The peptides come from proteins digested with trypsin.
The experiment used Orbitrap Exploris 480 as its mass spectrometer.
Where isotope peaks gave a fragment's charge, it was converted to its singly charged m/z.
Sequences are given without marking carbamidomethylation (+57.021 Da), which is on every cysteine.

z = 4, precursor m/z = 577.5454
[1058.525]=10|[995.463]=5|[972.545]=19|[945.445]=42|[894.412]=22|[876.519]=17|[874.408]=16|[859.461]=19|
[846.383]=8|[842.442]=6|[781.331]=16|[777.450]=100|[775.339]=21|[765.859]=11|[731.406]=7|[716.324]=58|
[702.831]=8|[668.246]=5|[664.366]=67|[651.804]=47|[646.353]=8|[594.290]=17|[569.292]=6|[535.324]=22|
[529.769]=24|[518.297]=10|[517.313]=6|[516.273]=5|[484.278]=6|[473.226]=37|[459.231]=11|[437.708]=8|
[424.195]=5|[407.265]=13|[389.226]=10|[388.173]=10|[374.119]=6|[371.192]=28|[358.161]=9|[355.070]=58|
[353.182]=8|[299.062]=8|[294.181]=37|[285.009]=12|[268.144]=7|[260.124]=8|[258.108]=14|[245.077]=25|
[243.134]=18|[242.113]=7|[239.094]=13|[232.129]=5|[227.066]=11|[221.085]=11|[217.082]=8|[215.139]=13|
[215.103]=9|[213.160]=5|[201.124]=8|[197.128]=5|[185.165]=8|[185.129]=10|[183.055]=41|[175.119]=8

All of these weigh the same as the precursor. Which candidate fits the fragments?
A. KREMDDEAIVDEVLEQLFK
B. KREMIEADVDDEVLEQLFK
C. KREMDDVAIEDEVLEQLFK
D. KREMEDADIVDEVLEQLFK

Pick C, KREMDDVAIEDEVLEQLFK.

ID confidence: 99%
Peaks accounted for: 185.129 [AI internal], 185.165 [VL-28 internal], 213.160 [VL internal], 215.103 [DV internal], 215.139 [IE-28 internal], 217.082 [ED-28 internal], 227.066 [ED-18 internal], 243.134 [IE internal], 245.077 [ED internal], 258.108 [EQ internal], 294.181 [y2], 353.182 [LEQ-18 internal], 358.161 [IED internal], 371.192 [LEQ internal], 374.119 [EDE internal], 388.173 [b6^2], 389.226 [y6^2], 407.265 [y3], 437.708 [b7^2], 473.226 [b8^2], 484.278 [LEQL internal], 517.313 [y4-18], 518.297 [y4-17], 529.769 [b9^2], 535.324 [y4], 594.290 [b10^2], 646.353 [y5-18], 651.804 [b11^2], 664.366 [y5], 716.324 [b12^2], 765.859 [b13^2], 775.339 [b6], 777.450 [y6], 874.408 [b7], 876.519 [y7], 945.445 [b8], 1058.525 [b9]